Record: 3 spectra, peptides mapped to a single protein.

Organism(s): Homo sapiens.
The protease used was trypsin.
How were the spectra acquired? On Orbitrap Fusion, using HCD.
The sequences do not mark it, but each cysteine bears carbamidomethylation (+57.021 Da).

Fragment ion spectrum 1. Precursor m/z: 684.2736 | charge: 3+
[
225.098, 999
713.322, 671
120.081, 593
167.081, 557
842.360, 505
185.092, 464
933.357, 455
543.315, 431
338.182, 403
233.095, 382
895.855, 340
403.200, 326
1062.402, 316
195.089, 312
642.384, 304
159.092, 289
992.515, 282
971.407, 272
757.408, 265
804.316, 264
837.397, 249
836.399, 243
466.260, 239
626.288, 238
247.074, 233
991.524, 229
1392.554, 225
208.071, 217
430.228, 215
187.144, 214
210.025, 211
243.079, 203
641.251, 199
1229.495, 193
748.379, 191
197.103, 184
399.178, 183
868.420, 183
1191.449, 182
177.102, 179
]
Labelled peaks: 466.260 -> y3, 626.288 -> y4, 713.322 -> y5, 842.360 -> y6, 971.407 -> y7, 1229.495 -> y9, 1392.554 -> y10, 895.855 -> y14^2, 243.079 -> b2-18, 641.251 -> b6-18, 804.316 -> b7-18, 933.357 -> b8-18, 1062.402 -> b9-18, 1191.449 -> b10-18, 233.095 -> a2, 195.089 -> internal GH, 399.178 -> internal GFGH, 120.081 -> imm F, 159.092 -> imm W
Interpretation: EMGFGHYEEEESCWEK[+4.0251]
Conf.: 99%
Other candidates: n/a

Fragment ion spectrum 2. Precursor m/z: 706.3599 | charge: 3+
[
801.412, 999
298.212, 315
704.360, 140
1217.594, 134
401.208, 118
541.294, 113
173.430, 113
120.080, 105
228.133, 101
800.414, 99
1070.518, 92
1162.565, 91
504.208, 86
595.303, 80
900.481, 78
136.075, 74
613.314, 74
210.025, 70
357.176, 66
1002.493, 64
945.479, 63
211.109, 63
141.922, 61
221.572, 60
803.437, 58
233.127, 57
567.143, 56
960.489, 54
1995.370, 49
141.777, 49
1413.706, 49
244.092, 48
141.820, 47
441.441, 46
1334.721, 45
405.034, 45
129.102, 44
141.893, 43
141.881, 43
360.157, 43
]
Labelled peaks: 298.212 -> y2, 541.294 -> y4, 801.412 -> y6, 401.208 -> y6^2, 900.481 -> y7, 1162.565 -> y9, 945.479 -> y15^2, 1002.493 -> y16^2, 228.133 -> b2, 357.176 -> b3, 704.360 -> b6, 1070.518 -> b9, 1217.594 -> b10, 1413.706 -> b12, 211.109 -> b2-17, 244.092 -> internal NE, 504.208 -> internal PYQD, 120.080 -> imm F, 136.075 -> imm Y
Interpretation: INETFVDK[+8.0142]DFVPYQDIR[+10.0083]
Conf.: 99%
Other candidates: n/a

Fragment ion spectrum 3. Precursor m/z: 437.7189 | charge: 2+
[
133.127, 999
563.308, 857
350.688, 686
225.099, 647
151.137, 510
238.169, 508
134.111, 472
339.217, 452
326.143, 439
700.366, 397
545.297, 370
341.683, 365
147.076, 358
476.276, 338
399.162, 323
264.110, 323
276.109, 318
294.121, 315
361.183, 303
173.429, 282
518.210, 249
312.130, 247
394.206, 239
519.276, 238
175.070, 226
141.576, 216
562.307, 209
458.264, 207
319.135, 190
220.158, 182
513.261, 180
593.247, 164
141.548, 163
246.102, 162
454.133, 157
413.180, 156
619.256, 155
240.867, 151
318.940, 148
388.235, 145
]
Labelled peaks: 151.137 -> y1, 238.169 -> y2, 339.217 -> y3, 476.276 -> y4, 563.308 -> y5, 700.366 -> y6, 350.688 -> y6^2, 394.206 -> y7^2, 175.070 -> b2, 312.130 -> b3, 399.162 -> b4, 319.135 -> b6^2, 133.127 -> y1-18, 134.111 -> y1-17, 220.158 -> y2-18, 458.264 -> y4-18, 545.297 -> y5-18, 341.683 -> y6-18^2, 294.121 -> b3-18, 518.210 -> b5-18, 619.256 -> b6-18, 147.076 -> a2, 225.099 -> internal SH, 326.143 -> internal SHT, 413.180 -> internal SHTS
Interpretation: SSHSHTSK[+4.0251]
Conf.: 99%
Other candidates: n/a

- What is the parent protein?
  Peptidyl-prolyl cis-trans isomerase-like 4 (PPIL4, Q8WUA2).

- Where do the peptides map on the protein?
  INETFVDKDFVPYQDIR (139-155), SSHSHTSK (376-383), EMGFGHYEEEESCWEK (414-429).

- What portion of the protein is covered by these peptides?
  covered=41; length=492 residues; coverage=8%